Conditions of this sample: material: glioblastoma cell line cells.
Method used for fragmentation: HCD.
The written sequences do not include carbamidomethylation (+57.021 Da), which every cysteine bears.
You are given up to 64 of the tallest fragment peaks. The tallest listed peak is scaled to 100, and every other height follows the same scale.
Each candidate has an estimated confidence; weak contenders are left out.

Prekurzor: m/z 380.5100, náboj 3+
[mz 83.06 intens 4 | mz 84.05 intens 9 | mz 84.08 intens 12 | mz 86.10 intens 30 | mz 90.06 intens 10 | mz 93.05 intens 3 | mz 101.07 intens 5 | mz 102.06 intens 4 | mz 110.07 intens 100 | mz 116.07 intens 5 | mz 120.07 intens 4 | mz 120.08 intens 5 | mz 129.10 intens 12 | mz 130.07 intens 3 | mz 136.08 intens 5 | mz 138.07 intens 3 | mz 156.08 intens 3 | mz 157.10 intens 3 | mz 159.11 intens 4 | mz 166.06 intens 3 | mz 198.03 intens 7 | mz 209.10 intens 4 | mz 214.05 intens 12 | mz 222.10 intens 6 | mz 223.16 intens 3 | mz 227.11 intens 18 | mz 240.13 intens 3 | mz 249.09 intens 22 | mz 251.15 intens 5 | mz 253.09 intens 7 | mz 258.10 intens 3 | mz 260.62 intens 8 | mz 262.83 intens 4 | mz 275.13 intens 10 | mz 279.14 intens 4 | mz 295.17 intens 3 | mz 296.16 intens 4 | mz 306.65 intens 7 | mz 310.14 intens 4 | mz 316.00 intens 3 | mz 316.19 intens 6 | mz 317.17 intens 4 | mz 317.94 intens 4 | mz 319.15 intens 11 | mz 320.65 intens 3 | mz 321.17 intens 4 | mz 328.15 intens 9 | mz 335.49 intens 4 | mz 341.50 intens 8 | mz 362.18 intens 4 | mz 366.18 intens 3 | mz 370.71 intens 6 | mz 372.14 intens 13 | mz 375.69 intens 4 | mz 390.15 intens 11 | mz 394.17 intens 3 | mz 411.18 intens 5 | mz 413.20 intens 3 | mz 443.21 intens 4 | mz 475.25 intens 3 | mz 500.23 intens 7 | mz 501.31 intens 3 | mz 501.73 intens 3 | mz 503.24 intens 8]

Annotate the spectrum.
L/I immonium	86.10
y1	90.06
H immonium	110.07
b2^2+	138.07
y2-H2O	209.10
LH-CO internal	223.16
y2	227.11
LH internal	251.15
HD internal	253.09
b2	275.13
y5-H2O^2+	310.14
y5^2+	319.15
b5^2+	320.65
HDL internal	366.18
b3-H2O	372.14
y6^2+	375.69
b3	390.15
HSW internal	411.18
y3	413.20
y4	500.23
y8^2+	501.73
b4	503.24

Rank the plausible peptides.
{"HHDLHSWHA": "99%"}